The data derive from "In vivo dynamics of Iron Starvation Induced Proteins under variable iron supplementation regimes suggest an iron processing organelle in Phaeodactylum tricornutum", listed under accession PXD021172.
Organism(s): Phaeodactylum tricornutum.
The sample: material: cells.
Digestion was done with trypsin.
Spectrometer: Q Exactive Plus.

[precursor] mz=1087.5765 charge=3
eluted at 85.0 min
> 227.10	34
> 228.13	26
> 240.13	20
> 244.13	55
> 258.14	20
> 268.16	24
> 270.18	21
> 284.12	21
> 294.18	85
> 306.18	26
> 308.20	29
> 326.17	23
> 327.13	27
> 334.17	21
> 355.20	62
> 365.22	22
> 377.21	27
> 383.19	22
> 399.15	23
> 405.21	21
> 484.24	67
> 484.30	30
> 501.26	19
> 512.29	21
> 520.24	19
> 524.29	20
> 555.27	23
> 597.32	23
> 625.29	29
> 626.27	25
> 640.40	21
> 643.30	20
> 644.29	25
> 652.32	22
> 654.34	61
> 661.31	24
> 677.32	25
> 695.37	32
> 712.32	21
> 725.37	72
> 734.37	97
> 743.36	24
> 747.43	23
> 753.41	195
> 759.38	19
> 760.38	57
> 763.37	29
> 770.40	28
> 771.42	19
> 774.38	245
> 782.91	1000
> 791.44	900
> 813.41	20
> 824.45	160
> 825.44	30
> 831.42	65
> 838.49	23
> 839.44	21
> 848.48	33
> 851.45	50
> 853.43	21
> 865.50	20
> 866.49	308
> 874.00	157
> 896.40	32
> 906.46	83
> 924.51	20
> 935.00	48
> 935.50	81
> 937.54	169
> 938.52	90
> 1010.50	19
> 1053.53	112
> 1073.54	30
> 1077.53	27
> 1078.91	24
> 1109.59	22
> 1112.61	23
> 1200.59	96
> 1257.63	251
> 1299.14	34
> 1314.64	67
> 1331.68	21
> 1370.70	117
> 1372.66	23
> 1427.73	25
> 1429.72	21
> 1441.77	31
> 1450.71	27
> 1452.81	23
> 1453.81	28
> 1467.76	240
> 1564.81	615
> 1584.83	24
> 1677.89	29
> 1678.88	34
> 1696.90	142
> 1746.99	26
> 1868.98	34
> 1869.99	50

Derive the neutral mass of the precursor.
Take the m/z, subtract 1.00728, multiply what remains by 3, and you get 3259.708 Da.

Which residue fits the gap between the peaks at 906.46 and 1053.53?
gap=147.07; residue=phenylalanine (F); residue mass=147.07

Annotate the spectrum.
ion	m/z
int. PE	227.10
int. LN	228.13
int. EK-H2O	240.13
int. EK	258.14
int. VAP	268.16
int. IGV	270.18
int. LPP	308.20
int. DPL	326.17
int. PEK	355.20
int. PPIG	365.22
y3+	377.21
int. DPLG	383.19
int. PEKE	484.24
int. PPIGF	512.29
int. PEKEI	597.32
b7-H2O+	643.30
b7-NH3+	644.29
int. PEKEIG	654.34
b7+	661.31
y13-H2O++	725.37
y13++	734.37
b8-NH3+	743.36
b8+	760.38
y14-NH3++	774.38
y14++	782.91
y7+	791.44
b9-H2O+	813.41
b9+	831.42
y15++	839.44
y8+	906.46
y9+	1053.53
y10+	1200.59
y11+	1257.63
b13+	1314.64
b26-H2O++	1331.68
y12+	1370.70
b14+	1427.73
y13-NH3+	1450.71
y13+	1467.76
y14+	1564.81
y15+	1677.89
b17-H2O+	1678.88
b17+	1696.90

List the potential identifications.
SSSTLNAVAPEKEIGVLPPIGFFDPLGFTTR
Confidence: firm

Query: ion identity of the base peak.
m/z 782.91 is due to y14++, that is, the last 14 residues (PPIGFFDPLGFTTR), charge 2+.